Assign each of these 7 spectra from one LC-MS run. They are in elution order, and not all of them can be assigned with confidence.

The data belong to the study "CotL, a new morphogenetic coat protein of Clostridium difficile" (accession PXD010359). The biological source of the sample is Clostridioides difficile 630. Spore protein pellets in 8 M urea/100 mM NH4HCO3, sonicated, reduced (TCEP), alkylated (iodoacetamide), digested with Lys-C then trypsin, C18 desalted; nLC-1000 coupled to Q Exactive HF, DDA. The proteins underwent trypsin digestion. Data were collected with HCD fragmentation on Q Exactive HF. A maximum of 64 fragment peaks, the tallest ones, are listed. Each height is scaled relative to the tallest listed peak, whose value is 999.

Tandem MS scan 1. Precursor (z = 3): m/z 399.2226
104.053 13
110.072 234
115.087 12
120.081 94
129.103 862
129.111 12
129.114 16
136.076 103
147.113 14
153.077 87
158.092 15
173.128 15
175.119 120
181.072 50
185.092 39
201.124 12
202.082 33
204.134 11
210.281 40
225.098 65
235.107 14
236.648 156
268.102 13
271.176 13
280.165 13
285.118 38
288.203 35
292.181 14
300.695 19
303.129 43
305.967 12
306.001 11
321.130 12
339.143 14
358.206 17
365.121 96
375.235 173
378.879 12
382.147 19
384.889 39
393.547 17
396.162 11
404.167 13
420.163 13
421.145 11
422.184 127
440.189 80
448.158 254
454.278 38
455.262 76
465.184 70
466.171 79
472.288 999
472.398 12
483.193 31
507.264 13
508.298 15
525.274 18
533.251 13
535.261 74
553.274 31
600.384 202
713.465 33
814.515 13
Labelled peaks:
110.07	immonium H
129.11	immonium R
153.08	a1
158.09	y1-NH3
173.13	int(SI-CO)
175.12	y1
181.07	b1
185.09	int(PS)
201.12	int(SI)
202.08	int(SN)
236.65	y4 2+
268.10	b2
271.18	y2-NH3
285.12	int(SNT-H2O)
288.20	y2
292.18	y5-NH3 2+
300.70	y5 2+
303.13	int(SNT)
358.21	y3-NH3
365.12	b3-NH3
375.24	y3
382.15	b3
393.55	precursor-NH3 3+
454.28	y4-H2O
455.26	y4-NH3
465.18	b4-H2O
466.17	b4-NH3
472.29	y4
483.19	b4
508.30	y9 2+
600.38	y5
713.47	y6
814.52	y7
Suggested sequence: (carb)-HSNTIKPSIR - strong, 90%

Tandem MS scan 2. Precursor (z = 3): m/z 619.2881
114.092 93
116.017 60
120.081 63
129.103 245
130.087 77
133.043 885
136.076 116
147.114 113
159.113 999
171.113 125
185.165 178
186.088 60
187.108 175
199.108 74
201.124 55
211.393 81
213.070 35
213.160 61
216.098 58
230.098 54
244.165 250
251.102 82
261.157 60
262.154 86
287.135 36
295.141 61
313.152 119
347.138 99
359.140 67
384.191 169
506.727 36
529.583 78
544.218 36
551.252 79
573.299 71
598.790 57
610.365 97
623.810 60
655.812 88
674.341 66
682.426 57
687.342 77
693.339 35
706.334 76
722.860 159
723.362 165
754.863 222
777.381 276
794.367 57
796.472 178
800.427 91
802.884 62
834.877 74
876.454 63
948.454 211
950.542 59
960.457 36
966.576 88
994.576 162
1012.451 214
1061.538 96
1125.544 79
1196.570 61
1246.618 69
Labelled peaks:
120.08	immonium F
129.10	y1-H2O
130.09	y1-NH3
133.04	immonium C(cam)
147.11	y1
159.11	a2
187.11	b2
287.14	int(TNA)
295.14	int(PTN-H2O)
313.15	int(PTN)
347.14	b3
359.14	int(C(cam)PT)
384.19	int(PTNA)
506.73	y8 2+
598.79	y10 2+
623.81	y11-CH4SO 2+
655.81	y11 2+
674.34	y12-CH4SO 2+
693.34	y5
706.33	y12 2+
722.86	y13-CH4SO 2+
723.36	y13-CH4SO 2+ isotope
754.86	y13 2+
834.88	y14 2+
948.45	y8-CH4SO
1012.45	y8
1061.54	y9-CH4SO
1125.54	y9
1196.57	y10
1246.62	y11-CH4SO
Suggested sequence: SVC(cam)PTNALGFDRENM(ox)K as its M+1 isotope - very strong, 99%

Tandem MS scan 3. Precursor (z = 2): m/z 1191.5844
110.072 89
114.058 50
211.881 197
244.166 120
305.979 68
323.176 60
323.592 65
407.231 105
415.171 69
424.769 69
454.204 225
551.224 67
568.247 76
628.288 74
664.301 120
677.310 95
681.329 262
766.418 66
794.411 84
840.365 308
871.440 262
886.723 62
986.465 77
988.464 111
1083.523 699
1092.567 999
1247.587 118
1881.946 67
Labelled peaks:
110.07	immonium H
244.17	y2
407.23	y3
415.17	int(NHY)
454.20	int(PNNQ)
568.25	int(PNNQN)
664.30	b6-NH3
681.33	b6
766.42	a7
794.41	b7
871.44	y7
986.47	y8
1083.52	y9
Suggested sequence: IPNNQNINNLYPN(deam)NVNHYPK as its M+1 isotope - moderate, 80%

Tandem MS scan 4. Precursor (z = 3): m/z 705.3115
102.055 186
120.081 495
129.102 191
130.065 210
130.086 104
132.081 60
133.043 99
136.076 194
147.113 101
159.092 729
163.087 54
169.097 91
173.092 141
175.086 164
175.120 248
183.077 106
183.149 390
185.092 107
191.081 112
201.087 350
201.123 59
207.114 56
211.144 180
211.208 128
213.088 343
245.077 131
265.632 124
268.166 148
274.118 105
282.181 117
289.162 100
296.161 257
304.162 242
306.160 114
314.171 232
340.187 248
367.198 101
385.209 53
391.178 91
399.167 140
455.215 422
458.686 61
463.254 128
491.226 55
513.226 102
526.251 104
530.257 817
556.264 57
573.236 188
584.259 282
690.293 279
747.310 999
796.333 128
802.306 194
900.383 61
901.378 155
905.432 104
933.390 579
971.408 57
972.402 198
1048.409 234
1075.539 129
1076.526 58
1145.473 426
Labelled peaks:
102.06	a1
133.04	immonium C(cam)
159.09	immonium W
169.10	int(AP)
173.09	a2
175.12	y1
183.08	b2-H2O
183.15	int(PI-CO)
185.09	int(PD-CO)
201.09	b2
211.14	int(PI)
213.09	int(PD)
245.08	int(ED)
265.63	y4 2+
282.18	int(IAP)
296.16	b3-H2O
304.16	y2
314.17	b3
340.19	int(PIE)
367.20	b4-H2O
385.21	b4
399.17	int(PDW)
455.22	int(PIED)
458.69	y7-NH3 2+
513.23	y4-NH3
530.26	y4
573.24	y9 2+
584.26	int(PIEDE)
690.29	y5
747.31	y6
900.38	y15 2+
933.39	y7
1048.41	y8
1145.47	y9
Suggested sequence: EAIAPIEDEPDWGC(cam)PEER as its M+1 isotope - very strong, 99%

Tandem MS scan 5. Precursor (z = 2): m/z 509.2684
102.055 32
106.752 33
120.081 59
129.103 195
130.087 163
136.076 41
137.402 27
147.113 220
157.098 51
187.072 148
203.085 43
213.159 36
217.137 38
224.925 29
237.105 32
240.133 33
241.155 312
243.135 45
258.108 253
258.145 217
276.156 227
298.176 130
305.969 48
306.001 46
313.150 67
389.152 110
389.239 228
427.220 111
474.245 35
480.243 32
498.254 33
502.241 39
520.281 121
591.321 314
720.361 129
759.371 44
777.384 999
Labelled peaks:
102.06	immonium E
129.10	y1-H2O
130.09	y1-NH3
147.11	y1
157.10	int(VG)
187.07	int(GE)
203.09	int(AM)
213.16	a2
241.16	b2
243.14	int(LE)
258.11	int(GEA)
258.15	y2-H2O
276.16	y2
298.18	b3
389.15	int(GEAM)
389.24	y3
427.22	b4
480.24	b5-H2O
498.25	b5
520.28	y4
591.32	y5
720.36	y6
759.37	y7-H2O
777.38	y7
Suggested sequence: (fo)-IVGEAMLEK - strong, 85%

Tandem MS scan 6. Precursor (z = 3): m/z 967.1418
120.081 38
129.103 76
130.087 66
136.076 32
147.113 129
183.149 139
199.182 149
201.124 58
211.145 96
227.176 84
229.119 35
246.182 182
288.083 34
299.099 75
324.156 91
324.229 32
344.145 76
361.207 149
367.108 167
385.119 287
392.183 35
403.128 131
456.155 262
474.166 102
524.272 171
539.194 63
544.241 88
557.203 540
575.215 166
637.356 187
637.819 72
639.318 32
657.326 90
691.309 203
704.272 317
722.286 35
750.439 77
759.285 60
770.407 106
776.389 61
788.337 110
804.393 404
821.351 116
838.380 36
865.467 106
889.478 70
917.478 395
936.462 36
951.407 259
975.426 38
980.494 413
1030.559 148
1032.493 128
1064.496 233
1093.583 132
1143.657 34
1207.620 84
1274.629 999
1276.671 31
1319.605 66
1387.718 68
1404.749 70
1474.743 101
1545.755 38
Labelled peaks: no ion series assigned
Suggested sequence: unidentified

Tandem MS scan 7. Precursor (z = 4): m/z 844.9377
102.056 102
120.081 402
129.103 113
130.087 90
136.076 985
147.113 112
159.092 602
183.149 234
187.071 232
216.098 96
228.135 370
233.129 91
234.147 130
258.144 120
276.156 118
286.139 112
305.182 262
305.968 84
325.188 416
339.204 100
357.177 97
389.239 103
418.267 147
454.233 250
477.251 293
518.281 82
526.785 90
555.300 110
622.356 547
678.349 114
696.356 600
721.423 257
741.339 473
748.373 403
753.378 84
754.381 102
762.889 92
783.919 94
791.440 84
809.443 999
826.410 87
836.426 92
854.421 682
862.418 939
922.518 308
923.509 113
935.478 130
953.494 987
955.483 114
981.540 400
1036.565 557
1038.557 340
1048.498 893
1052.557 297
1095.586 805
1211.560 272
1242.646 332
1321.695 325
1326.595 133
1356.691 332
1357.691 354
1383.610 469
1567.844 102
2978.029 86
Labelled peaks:
102.06	immonium E
120.08	immonium F
129.10	y1-H2O
130.09	y1-NH3
136.08	immonium Y
147.11	y1
187.07	int(GE)
216.10	int(QS)
228.14	a3
234.15	y2
258.14	int(SLG)
286.14	int(VGE)
305.18	y3
325.19	int(NPL)
357.18	int(GEIG)
418.27	y4
622.36	y6
721.42	y7
741.34	b8
783.92	y15 2+
836.43	b9-H2O
854.42	b9
935.48	b10-H2O
953.49	b10
981.54	y9
1038.56	y10
1052.56	b11
1095.59	y11
1242.65	y12
1356.69	y13
1357.69	y13 isotope
Suggested sequence: TPGEIGADIVVGEAQSLGNPLNFGGPYVGFLASK as its M+2 isotope - strong, 85%